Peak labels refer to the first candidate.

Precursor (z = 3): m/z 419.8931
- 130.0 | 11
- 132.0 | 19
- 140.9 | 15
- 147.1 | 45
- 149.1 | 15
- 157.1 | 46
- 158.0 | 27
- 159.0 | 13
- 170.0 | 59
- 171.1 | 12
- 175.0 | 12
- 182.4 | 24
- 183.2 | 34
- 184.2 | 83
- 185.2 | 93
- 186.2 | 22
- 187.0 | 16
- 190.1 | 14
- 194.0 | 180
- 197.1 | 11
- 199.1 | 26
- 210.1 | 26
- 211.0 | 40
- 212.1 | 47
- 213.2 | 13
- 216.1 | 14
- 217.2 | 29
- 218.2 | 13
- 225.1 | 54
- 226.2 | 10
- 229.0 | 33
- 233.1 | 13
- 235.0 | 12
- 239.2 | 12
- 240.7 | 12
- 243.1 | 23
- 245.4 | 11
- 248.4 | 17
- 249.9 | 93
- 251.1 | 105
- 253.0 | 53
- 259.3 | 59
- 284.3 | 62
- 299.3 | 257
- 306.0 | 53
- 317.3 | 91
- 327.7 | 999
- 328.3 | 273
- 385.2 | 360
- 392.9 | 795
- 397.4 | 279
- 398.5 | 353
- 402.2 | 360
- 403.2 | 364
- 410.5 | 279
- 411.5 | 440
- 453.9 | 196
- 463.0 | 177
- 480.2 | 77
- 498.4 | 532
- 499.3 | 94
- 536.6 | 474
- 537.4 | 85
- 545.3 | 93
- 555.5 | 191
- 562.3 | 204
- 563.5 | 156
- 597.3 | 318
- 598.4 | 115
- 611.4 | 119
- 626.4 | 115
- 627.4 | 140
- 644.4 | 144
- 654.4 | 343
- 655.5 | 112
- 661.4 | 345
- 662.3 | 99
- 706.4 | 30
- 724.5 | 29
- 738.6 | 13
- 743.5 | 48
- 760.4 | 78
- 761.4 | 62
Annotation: 147.1 (y1 +K), 284.3 (y2 +H), 385.2 (y3 +T), 498.4 (y4 +I), 249.9 (y4++), 597.3 (y5 +V), 299.3 (y5++), 398.5 (y7++ +VV), 536.6 (y9++ +M[+15.9949]E), 562.3 (b4), 661.4 (b5 +V), 760.4 (b6 +V), 453.9 (y8-H2O++), 463.0 (y8++ or b3), 499.3 (y4 isotope), 598.4 (y5 isotope), 662.3 (b5 isotope)
Match: WM[+15.9949]EVVVITHK (prob. 99%)
Formula: C58H92N14O15S; Monoisotopic mass: 1256.6587 Da; Share of listed intensity explained: 35%; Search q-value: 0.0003; From protein: Transformation/transcription domain-associated protein (TRRAP, Q9Y4A5); Position in protein: 1474-1483; Taxon: Homo sapiens; Order taken from the database: M2-E3

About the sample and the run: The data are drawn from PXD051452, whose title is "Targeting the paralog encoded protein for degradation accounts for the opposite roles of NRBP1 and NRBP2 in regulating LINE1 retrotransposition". The sample analysed here came from Homo sapiens. The study asks how the paralogous pseudokinases NRBP1 and NRBP2 regulate LINE1 retrotransposition. Endogenous NRBP1/2 was immunoprecipitated from MCF-7 cells with an antibody recognising both proteins and compared with a normal rabbit IgG control, in three replicates, to define the interactome. Recorded for this sample: strain: MCF-7; material: cells; extract: immunoprecipitate, in-gel trypsin digest. Enzyme: trypsin. MS2 resolution: low (0.5 m/z tolerance).